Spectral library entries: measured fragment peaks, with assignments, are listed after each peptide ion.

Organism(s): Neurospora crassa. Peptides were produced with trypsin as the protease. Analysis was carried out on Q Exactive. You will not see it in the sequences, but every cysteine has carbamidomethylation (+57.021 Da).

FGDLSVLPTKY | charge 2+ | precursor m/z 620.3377
{101.071, 3.0}
{104.053, 2.8}
{110.072, 17.5}
{120.081, 100.0} = immonium F
{129.102, 43.0}
{130.065, 2.9}
{130.086, 6.6}
{133.061, 19.2}
{136.076, 12.7} = immonium Y
{144.080, 2.8}
{147.113, 9.7}
{155.081, 2.7}
{159.092, 6.8}
{167.081, 3.9}
{171.091, 4.1}
{171.113, 4.9}
{173.129, 3.3}
{175.119, 9.4}
{177.102, 6.6} = a2
{183.149, 10.6}
{185.165, 4.9}
{187.107, 3.9}
{199.108, 15.9}
{199.180, 49.3}
{201.123, 10.5}
{205.097, 10.0} = b2
{211.144, 8.3}
{212.137, 2.7}
{213.160, 4.4}
{215.139, 2.8}
{219.149, 2.6}
{227.102, 8.9}
{227.175, 78.3}
{229.117, 6.8}
{230.150, 7.8}
{233.165, 47.7}
{240.134, 2.7}
{244.092, 4.0}
{246.144, 13.7}
{248.139, 3.1}
{260.196, 4.4}
{261.159, 34.4}
{282.180, 4.7}
{286.141, 3.6} = int GDL
{309.192, 2.8} = int PTK-H2O
{310.176, 16.4} = y2
{320.124, 30.1} = b3
{324.226, 3.5}
{327.202, 19.5} = int PTK
{329.221, 8.2}
{355.161, 3.1}
{374.243, 24.0}
{393.213, 4.8} = y3-H2O
{405.212, 3.4} = a4
{411.222, 4.1} = y3
{433.210, 2.7} = b4
{470.333, 10.0}
{490.266, 3.4} = y4-H2O
{508.277, 28.1} = y4
{583.416, 2.7}
{749.391, 3.3}
{803.469, 3.0}
{807.463, 4.2} = y7
{939.535, 9.9}
Est. probability: 99%

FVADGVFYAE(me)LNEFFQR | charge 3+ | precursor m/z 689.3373
{104.053, 6.5}
{110.072, 13.3}
{116.071, 34.3}
{120.081, 100.0} = immonium F
{129.102, 17.7}
{136.076, 80.8} = immonium Y
{147.113, 5.5}
{157.134, 14.7}
{169.134, 9.8}
{175.119, 26.2} = y1
{182.081, 5.6}
{183.113, 8.6}
{183.149, 8.8}
{184.073, 19.5}
{185.129, 30.1}
{199.180, 11.9}
{201.124, 7.0}
{207.113, 8.7}
{211.144, 10.8}
{219.149, 28.9} = a2
{227.176, 11.5}
{229.118, 7.3}
{235.108, 6.3}
{244.093, 11.2} = int ADG
{247.143, 11.6} = b2
{249.160, 22.5}
{251.101, 9.3}
{253.191, 12.4}
{254.149, 5.5}
{272.124, 5.7} = int DGV
{277.155, 22.9}
{279.097, 21.8}
{283.144, 6.9}
{298.212, 17.7}
{300.155, 11.2}
{303.173, 14.4} = y2
{304.165, 6.9} = int GVF
{342.201, 10.3}
{347.160, 5.7}
{348.191, 26.9}
{350.134, 7.6}
{367.233, 9.6}
{392.181, 69.6}
{395.227, 7.8}
{413.239, 17.4}
{416.254, 6.0}
{435.224, 11.3}
{445.208, 6.2}
{450.243, 16.2} = y3
{460.242, 6.7}
{463.218, 75.0}
{505.265, 9.9}
{531.281, 9.7}
{548.308, 11.6}
{576.303, 14.2}
{589.293, 5.5} = b6
{597.315, 25.1} = y4
{726.355, 14.1} = y5
{736.361, 7.1} = b7
{823.370, 8.4} = y6-NH3
{840.398, 34.1} = y6
{953.480, 19.4} = y7
{1096.531, 6.7} = y8
{1167.573, 7.3} = y9
Est. probability: 90%